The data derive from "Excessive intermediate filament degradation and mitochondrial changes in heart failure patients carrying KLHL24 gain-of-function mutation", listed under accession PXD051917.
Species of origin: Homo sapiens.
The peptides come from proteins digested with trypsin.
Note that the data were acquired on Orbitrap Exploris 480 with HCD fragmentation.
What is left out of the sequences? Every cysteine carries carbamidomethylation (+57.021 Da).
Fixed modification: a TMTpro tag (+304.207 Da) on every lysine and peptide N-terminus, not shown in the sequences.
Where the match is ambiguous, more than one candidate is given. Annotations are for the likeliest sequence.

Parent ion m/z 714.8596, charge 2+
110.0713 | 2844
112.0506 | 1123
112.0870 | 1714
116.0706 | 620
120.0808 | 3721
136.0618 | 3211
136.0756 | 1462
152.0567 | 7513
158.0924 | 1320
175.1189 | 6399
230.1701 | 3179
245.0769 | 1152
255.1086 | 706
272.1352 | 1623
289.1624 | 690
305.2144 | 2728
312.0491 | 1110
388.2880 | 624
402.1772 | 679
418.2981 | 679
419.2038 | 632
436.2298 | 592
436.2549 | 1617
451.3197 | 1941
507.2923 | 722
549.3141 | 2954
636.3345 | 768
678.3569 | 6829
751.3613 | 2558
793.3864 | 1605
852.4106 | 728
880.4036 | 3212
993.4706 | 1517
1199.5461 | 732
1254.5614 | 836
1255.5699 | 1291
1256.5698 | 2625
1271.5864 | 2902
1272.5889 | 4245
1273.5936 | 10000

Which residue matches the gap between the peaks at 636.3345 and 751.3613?
Spacing 115.0268 -> aspartate (D), residue mass 115.0269.

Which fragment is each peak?
175.1189 -> y1+; 289.1624 -> y2+; 436.2298 -> y3+; 549.3141 -> y4+; 678.3569 -> y5+; 793.3864 -> y6+; 436.2549 -> b1+; 507.2923 -> b2+; 636.3345 -> b3+; 751.3613 -> b4+; 880.4036 -> b5+; 158.0924 -> y1-NH3+; 272.1352 -> y2-NH3+; 419.2038 -> y3-NH3+; 852.4106 -> a5+; 245.0769 -> int. ED; 112.0870 -> immonium R-NH3; 120.0808 -> immonium F; 305.2144 -> whole tag

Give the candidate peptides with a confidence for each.
MAEDELFNR
Assignment confidence: very high, 99%